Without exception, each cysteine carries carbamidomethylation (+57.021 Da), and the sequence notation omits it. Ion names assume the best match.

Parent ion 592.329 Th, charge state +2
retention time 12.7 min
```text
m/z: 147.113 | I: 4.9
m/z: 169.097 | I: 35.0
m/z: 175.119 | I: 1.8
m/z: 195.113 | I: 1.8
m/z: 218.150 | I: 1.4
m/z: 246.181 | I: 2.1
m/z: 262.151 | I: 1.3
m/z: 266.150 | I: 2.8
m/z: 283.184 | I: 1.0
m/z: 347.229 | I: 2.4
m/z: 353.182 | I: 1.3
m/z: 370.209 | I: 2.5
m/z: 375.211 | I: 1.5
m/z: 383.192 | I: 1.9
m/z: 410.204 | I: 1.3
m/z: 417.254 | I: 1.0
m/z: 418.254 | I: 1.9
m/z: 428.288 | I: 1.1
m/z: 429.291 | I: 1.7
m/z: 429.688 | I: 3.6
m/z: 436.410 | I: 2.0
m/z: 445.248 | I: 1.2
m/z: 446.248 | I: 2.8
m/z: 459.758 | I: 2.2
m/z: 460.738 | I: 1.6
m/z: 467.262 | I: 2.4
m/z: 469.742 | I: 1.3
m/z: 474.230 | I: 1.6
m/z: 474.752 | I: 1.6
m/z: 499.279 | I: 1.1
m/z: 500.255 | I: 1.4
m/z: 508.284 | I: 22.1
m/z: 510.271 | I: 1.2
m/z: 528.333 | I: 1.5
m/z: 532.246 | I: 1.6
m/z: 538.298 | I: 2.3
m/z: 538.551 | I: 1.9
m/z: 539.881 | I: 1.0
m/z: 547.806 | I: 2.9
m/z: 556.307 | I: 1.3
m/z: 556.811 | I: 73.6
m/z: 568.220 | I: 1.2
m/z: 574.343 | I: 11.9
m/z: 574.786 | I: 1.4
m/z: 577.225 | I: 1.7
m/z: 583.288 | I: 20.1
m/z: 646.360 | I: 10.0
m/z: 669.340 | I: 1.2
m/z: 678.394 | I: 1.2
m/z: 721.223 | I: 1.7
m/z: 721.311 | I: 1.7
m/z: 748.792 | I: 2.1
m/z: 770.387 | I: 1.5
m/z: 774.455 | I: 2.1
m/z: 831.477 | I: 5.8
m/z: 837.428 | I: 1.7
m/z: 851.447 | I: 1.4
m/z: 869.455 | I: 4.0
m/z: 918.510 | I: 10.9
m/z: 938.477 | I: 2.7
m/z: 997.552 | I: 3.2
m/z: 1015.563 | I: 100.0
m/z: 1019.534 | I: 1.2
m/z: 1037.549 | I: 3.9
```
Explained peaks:
y1	147.11
y2	246.18
y3	347.23
y6	646.36
y7	774.46
y8	831.48
y9	918.51
y9++	459.76
y10	1015.56
y10++	508.28
y11++	556.81
b2	169.10
b3	266.15
b4	353.18
b5	410.20
b6	538.30
b9	837.43
b10	938.48
b10++	469.74
b11	1037.55
y10-H2O	997.55
y10-H2O++	499.28
y11-H2O++	547.81
b10-H2O++	460.74
b11-H2O	1019.53
b11-H2O++	510.27
int(PP)	195.11
int(PSGK)	370.21
int(PPSGK)	467.26
int(PAMTV)	500.26
Top candidate: APPSGKPAMTVK
Chance of being right: 99%
Modifications: none
Explained intensity: 78%
Cleavages seen: 9 of 11
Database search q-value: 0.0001
Source protein: Splicing factor Cactin (TGME49_244380, S8GPP8)
Position in protein: 38-49
Measured neutral mass: 1182.643 Da
Stretches of unproven order: P7-M9

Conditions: The sample was prepared from Toxoplasma gondii ME49. Biotinylated proteins enriched on streptavidin magnetic beads, separated by SDS-PAGE, in-gel reduced, alkylated and trypsin-digested; peptides analysed by LC-MS/MS on Orbitrap Astral and Orbitrap Eclipse. Sample conditions: extract: streptavidin enrichment of biotinylated proteins, in-gel tryptic digest. Cleaved with trypsin.